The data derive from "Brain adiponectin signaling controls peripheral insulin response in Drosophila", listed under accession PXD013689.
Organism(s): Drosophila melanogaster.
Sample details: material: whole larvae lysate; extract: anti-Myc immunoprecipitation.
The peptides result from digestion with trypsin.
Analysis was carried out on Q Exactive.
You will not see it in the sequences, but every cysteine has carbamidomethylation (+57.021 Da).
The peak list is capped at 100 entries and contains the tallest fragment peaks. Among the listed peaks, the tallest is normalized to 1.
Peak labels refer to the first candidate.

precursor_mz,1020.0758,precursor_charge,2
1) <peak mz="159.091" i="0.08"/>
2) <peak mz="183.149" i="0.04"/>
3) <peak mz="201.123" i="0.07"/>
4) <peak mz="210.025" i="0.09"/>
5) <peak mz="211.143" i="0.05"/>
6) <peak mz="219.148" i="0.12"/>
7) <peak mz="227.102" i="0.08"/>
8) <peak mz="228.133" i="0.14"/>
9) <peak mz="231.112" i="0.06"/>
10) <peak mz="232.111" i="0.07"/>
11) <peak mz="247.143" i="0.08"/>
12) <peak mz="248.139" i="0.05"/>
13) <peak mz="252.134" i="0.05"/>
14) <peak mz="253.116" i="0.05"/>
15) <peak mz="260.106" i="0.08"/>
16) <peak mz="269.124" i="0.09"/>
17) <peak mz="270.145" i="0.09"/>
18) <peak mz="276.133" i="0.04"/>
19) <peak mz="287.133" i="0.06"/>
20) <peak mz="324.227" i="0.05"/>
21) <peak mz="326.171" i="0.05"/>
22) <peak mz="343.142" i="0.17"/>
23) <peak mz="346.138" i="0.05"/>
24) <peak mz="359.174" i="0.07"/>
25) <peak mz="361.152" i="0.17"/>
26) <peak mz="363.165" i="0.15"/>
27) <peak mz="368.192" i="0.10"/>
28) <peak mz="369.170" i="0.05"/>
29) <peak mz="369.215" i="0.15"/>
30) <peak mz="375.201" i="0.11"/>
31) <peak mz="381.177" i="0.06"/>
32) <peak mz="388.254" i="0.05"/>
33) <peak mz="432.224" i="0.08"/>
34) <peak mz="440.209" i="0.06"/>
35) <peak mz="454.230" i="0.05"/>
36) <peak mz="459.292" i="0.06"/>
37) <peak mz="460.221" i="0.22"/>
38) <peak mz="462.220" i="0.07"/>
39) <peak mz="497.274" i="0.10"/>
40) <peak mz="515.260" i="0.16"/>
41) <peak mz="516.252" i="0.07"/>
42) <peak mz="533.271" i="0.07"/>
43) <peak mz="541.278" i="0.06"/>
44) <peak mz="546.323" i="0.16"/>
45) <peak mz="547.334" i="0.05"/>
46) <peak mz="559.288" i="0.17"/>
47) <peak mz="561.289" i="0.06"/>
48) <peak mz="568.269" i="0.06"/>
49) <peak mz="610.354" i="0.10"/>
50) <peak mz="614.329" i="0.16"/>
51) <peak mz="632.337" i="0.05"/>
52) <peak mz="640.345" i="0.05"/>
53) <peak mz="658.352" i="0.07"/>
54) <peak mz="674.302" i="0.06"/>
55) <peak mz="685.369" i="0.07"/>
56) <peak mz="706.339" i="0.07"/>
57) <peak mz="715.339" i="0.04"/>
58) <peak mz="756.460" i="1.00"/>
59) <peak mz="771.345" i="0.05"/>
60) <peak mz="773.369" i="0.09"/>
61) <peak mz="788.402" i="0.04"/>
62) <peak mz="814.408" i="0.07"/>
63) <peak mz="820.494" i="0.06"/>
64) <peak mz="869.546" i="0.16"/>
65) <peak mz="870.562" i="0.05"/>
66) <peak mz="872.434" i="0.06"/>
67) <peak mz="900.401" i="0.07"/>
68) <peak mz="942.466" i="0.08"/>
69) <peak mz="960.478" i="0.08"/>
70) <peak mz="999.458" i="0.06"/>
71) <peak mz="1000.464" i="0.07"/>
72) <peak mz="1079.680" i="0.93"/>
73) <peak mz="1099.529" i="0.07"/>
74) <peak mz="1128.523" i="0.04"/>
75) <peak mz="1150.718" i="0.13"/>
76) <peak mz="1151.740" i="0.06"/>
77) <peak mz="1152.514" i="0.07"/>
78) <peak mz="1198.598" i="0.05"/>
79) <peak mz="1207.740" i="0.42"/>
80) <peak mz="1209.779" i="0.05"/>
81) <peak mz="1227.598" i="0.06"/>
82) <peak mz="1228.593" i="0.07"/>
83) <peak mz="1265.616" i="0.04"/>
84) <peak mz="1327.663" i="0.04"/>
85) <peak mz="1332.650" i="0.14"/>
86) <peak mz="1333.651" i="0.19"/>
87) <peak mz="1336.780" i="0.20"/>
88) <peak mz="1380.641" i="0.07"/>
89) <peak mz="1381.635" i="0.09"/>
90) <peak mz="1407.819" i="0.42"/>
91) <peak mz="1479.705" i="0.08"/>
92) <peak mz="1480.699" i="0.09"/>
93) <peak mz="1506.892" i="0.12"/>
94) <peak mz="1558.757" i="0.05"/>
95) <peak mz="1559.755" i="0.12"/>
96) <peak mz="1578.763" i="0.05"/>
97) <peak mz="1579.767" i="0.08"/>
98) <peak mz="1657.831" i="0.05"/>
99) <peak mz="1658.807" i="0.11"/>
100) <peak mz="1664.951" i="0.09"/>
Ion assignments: 388.254 = y3 +QLK, 459.292 = y4 +A, 546.323 = y5 +S, 756.460 = y7 +PI, 869.546 = y8 +I, 1079.680 = y10 +PI, 1150.718 = y11 +A, 1207.740 = y12 +G, 1336.780 = y13 +E, 1407.819 = y14 +A, 1506.892 = y15 +V, 1664.951 = y17 +GT, 247.143 = b2 +FV, 375.201 = b3 +Q, 432.224 = b4 +G, 533.271 = b5 +T, 632.337 = b6 +V, 960.478 = b10, 515.260 = b5-H2O, 614.329 = b6-H2O, 685.369 = b7-H2O, 814.408 = b8-H2O, 942.466 = b10-H2O, 219.148 = a2, 183.149 = int PI-CO, 201.123 = int TV, 211.143 = int PI, 228.133 = int VQ, 269.124 = int QGT-H2O, 287.133 = int QGT, 324.227 = int PII, 369.215 = int PISA, 497.274 = int PISAQ, 610.354 = int PISAQL
Putative peptide: FVQGTVAEGAPIIPISAQLK (0.99)
Modified residues: none
Chemical formula: C94H155N23O27
Theoretical neutral mass: 2038.1463 Da
Intensity explained: 53%
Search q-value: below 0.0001
Stretches of unproven order: F1-V2, P11-I12, P14-I15, Q18-K20